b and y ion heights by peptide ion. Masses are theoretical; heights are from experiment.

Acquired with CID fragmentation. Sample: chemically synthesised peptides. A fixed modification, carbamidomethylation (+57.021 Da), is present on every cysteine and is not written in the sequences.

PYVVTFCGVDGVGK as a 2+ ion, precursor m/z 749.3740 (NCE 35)
261.123(250) b2
303.203(10) y3
360.224(470) y4
459.260(250) b4
475.251(130) y5
560.308(150) b5
574.320(40) y6
619.316(30) y12^2
631.341(230) y7
700.848(40) y13^2
707.376(110) b6
791.372(390) y8
867.407(100) b7
924.428(20) b8
938.440(500) y9
1023.497(130) b9
1039.488(999) y10
1138.524(839) b10
1195.545(40) b11
1237.625(370) y12
1294.614(270) b12
1351.635(30) b13
1400.688(20) y13

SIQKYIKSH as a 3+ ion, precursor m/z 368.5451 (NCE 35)
156.077(115) y1
201.123(307) b2
243.109(154) y2
324.179(115) y5^2
388.227(192) y6^2
452.256(999) y7^2
474.779(38) b8^2
484.288(192) y4
508.798(154) y8^2
620.340(77) b5
647.351(154) y5

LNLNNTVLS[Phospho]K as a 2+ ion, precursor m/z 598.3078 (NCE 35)
228.134(799) b2
314.111(310) y2
341.218(290) b3
427.195(320) y3
428.202(130) y7^2
455.261(190) b4
484.744(190) y8^2
526.264(180) y4
541.766(270) y9^2
569.304(220) b5
627.311(260) y5
670.352(60) b6
741.354(509) y6
769.420(160) b7
855.397(729) y7
882.504(140) b8
968.481(999) y8
1049.503(20) b9
1082.524(40) y9

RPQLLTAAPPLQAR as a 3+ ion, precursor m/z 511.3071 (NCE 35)
341.206(779) y6^2
355.221(20) b6^2
376.724(40) y7^2
382.220(130) b3
390.740(130) b7^2
412.243(50) y8^2
426.259(999) b8^2
462.767(30) y9^2
474.785(70) b9^2
495.304(10) b4
584.352(80) y5
608.388(40) b5
643.883(30) b12^2
681.404(569) y6
709.436(50) b6
752.441(30) y7
780.473(70) b7
851.510(240) b8

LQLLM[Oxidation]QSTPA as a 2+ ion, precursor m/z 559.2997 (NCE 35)
187.108(450) y2
242.150(20) b2
288.155(50) y3
355.234(40) b3
375.187(20) y4
468.318(70) b4
503.246(400) y5
615.353(110) b5
650.281(90) y6
743.412(110) b6
763.365(50) y7
830.444(90) b7
876.450(20) y8
931.492(999) b8
1004.508(110) y9

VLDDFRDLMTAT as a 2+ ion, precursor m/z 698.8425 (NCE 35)
213.160(24) b2
292.150(122) y3
328.187(49) b3
423.191(146) y4
443.214(73) b4
536.275(49) y5
553.271(73) b9^2
590.282(487) b5
592.766(49) y10^2
603.795(560) b10^2
639.313(901) b11^2
649.308(49) y11^2
651.302(24) y6
746.383(122) b6
807.403(49) y7
861.410(97) b7
954.471(73) y8
974.494(463) b8
1069.498(49) y9
1105.535(999) b9
1184.525(219) y10
1206.582(439) b10
1277.620(49) b11

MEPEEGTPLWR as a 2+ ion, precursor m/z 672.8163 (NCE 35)
261.090(20) b2
542.775(999) y9^2
571.335(80) y4
607.296(10) y10^2
616.228(30) b5
729.404(50) y6
774.297(40) b7
858.447(30) y7
1084.542(110) y9
1170.514(10) b10

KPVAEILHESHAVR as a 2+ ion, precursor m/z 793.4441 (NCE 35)
226.155(20) b2
274.187(20) y2
325.223(50) b3
345.224(60) y3
396.261(70) b4
418.212(20) y7^2
482.283(100) y4
509.290(10) b9^2
525.303(130) b5
531.296(20) y9^2
569.315(390) y5
595.817(20) y10^2
621.336(40) b11^2
631.336(120) y11^2
638.387(260) b6
656.854(30) b12^2
680.870(260) y12^2
698.358(380) y6
706.388(70) b13^2
729.397(999) y13^2
751.471(490) b7
835.417(849) y7
888.530(210) b8
948.501(659) y8
1017.573(200) b9
1061.585(330) y9
1104.605(70) b10
1190.628(210) y10
1241.664(50) b11
1261.665(360) y11
1312.701(30) b12
1360.733(100) y12
1411.769(150) b13
1457.786(60) y13

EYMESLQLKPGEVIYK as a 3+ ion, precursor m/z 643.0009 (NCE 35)
261.668(20) y4^2
293.113(20) b2
403.226(210) y7^2
424.154(10) b3
467.274(150) y8^2
522.329(20) y4
523.816(110) y9^2
553.196(220) b4
561.779(20) b9^2
587.845(230) y10^2
687.903(999) y12^2
703.337(10) b12^2
708.393(30) y6
752.424(699) y13^2
753.312(210) b6
805.445(629) y7
817.945(320) y14^2
899.476(20) y15^2
994.455(10) b8

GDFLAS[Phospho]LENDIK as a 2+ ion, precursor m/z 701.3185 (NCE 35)
260.197(30) y2
320.124(40) b3
375.224(30) y3
433.208(40) b4
449.700(10) y7^2
485.218(10) y8^2
489.267(80) y4
504.245(80) b5
541.760(50) y9^2
615.294(230) y10^2
618.309(90) y5
671.244(40) b6
672.808(999) y11^2
731.393(40) y6
784.328(10) b7
898.392(100) y7
913.370(10) b8
969.429(100) y8
1027.413(20) b9
1082.513(30) y9
1142.440(60) b10
1255.524(30) b11

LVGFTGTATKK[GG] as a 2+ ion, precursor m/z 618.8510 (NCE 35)
213.160(160) b2
261.156(230) y1
270.181(140) b3
360.206(40) y6^2
389.251(529) y2
410.730(50) y7^2
417.250(140) b4
484.264(70) y8^2
488.777(20) b10^2
490.298(380) y3
512.775(809) y9^2
518.297(170) b5
561.336(789) y4
562.309(390) y10^2
575.319(90) b6
662.383(260) y5
676.366(90) b7
719.405(819) y6
747.404(100) b8
820.452(999) y7
848.451(110) b9
967.521(100) y8
976.546(200) b10
1024.542(749) y9
1123.611(10) y10

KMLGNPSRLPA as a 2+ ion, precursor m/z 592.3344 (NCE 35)
187.108(130) y2
260.143(50) b2
300.192(50) y3
373.227(70) b3
430.248(50) b4
442.742(110) b8^2
456.293(40) y4
462.767(20) y9^2
499.284(270) b9^2
528.287(110) y10^2
543.325(40) y5
544.291(120) b5
547.811(150) b10^2
640.378(999) y6
641.344(280) b6
728.376(10) b7
754.421(190) y7
811.442(569) y8
884.477(100) b8
924.526(699) y9
997.561(260) b9
1055.567(420) y10

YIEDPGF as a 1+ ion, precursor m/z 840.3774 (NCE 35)
277.155(130) b2
320.160(999) y3
406.197(30) b3
435.187(350) y4
521.224(909) b4
564.230(140) y5
618.277(150) b5
675.298(460) b6
677.314(20) y6